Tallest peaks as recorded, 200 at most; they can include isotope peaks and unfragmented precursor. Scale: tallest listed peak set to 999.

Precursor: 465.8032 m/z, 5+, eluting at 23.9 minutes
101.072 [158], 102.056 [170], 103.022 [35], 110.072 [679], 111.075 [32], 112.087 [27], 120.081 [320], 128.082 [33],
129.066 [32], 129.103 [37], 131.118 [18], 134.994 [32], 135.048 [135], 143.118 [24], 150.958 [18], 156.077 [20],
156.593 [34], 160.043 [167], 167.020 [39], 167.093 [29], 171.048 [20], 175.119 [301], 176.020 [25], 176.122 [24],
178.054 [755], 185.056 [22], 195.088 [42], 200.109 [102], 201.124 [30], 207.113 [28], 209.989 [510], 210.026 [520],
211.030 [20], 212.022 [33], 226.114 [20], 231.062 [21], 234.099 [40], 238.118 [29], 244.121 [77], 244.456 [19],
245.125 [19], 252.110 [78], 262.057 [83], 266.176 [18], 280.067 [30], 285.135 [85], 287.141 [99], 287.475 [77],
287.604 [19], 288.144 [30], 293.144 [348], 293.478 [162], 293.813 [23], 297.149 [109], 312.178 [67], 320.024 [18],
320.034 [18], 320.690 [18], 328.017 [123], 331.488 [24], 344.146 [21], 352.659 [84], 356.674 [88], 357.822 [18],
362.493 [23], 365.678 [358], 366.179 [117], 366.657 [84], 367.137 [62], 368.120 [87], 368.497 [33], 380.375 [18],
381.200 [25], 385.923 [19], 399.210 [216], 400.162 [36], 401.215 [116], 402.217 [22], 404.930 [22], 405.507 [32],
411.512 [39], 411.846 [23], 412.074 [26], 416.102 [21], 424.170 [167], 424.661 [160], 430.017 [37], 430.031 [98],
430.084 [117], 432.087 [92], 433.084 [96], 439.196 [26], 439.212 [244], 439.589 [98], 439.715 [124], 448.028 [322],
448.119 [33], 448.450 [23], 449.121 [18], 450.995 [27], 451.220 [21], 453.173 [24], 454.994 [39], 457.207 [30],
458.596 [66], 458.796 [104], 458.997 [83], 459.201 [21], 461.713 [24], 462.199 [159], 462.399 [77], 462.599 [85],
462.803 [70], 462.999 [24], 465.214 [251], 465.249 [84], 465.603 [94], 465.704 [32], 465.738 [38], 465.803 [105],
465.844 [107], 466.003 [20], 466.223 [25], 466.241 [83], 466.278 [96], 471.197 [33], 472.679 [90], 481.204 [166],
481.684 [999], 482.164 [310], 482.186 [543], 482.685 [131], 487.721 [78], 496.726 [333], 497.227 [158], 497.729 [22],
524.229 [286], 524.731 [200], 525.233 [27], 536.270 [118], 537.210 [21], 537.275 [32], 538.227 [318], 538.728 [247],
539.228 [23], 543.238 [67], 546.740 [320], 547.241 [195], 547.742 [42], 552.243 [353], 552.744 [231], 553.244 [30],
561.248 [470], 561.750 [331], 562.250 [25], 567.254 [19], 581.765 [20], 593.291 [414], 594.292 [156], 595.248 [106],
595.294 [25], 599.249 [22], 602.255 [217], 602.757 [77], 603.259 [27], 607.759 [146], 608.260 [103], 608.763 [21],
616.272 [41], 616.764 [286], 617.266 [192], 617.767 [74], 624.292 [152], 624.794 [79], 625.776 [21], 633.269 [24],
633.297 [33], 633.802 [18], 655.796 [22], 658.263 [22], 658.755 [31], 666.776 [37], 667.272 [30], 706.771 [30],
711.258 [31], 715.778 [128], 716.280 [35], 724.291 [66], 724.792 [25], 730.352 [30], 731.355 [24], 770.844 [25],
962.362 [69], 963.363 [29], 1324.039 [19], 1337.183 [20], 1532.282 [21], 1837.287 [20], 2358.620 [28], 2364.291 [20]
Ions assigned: 175.119 y1 +R, 312.178 y2 +H, 156.593 y2++, 399.210 y3 +S, 200.109 y3++, 536.270 y4 +H, 593.291 y5 +G, 297.149 y5++, 730.352 y6 +H, 365.678 y6++, 244.121 y6+++, 439.212 y7++ +F, 293.144 y7+++, 496.726 y8++ +D, 331.488 y8+++, 561.248 y9++ +E, 252.110 b3 +GGH, 367.137 b4 +D, 482.164 b5 +D, 595.248 b6 +L, 366.657 b7++ +H, 424.170 b8++ +D, 962.362 b9 +D, 481.684 b9++, 538.227 b10++ +L, 602.255 b11++ +Q, 666.776 b12++ +E, 724.291 b13++ +D, 381.200 y3-H2O, 356.674 y6-H2O++, 487.721 y8-H2O++, 552.243 y9-H2O++, 616.272 y10-H2O++, 616.764 y10-NH3++, 234.099 b3-H2O, 472.679 b9-H2O++, 658.263 b12-NH3++, 715.778 b13-NH3++, 567.254 a6, 462.199 parent-NH3^5, 465.603 parent^5, 167.093 int GH-CO, 195.088 int GH, 231.062 int DD, 285.135 int FH, 344.146 int DDL, 366.179 int DLH, 368.120 int HDD, 400.162 int DFH, 481.204 int HDDL, 101.072 imm. Q, 102.056 imm. E, 110.072 imm. H, 112.087 imm. R-NH3, 120.081 imm. F, 111.075 imm. H 13C, 176.122 y1 13C, 244.456 y6+++ 13C, 293.478 y7+++ 13C, 293.813 y7+++ 13C2, 439.715 y7++ 13C, 462.399 parent-NH3^5 13C, 462.599 parent-NH3^5 13C2, 462.803 parent-NH3^5 13C3, 465.803 parent^5 13C, 466.003 parent^5 13C2, 482.186 b9++ 13C, 482.685 b9++ 13C2, 497.227 y8++ 13C, 497.729 y8++ 13C2, 537.275 y4 13C, 538.728 b10++ 13C, 539.228 b10++ 13C2, 552.744 y9-H2O++ 13C, 553.244 y9-H2O++ 13C2, 561.750 y9++ 13C, 562.250 y9++ 13C2, 594.292 y5 13C, 595.294 y5 13C2, 602.757 b11++ 13C, 603.259 b11++ 13C2, 617.266 y10-NH3++ 13C, 617.767 y10-NH3++ 13C2, 716.280 b13-NH3++ 13C, 724.792 b13++ 13C, 731.355 y6 13C, 963.363 b9 13C
Potential peptides: {"GGHDDLHDDLQEDFHGHSHR via the M+1 peak": "fairly high"}
Chemical formula: C96H134N34O35 | Backbone bonds with an ion: 17 of 19 | Observed mass: 2323.980 Da (M+1 peak) | Order not fixed by the main ion series: G1-H3

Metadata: organism=Homo sapiens. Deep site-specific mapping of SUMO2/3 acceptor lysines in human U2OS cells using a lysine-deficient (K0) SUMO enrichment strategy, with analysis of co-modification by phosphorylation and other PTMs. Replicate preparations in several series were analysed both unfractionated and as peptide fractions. Fragmentation = HCD.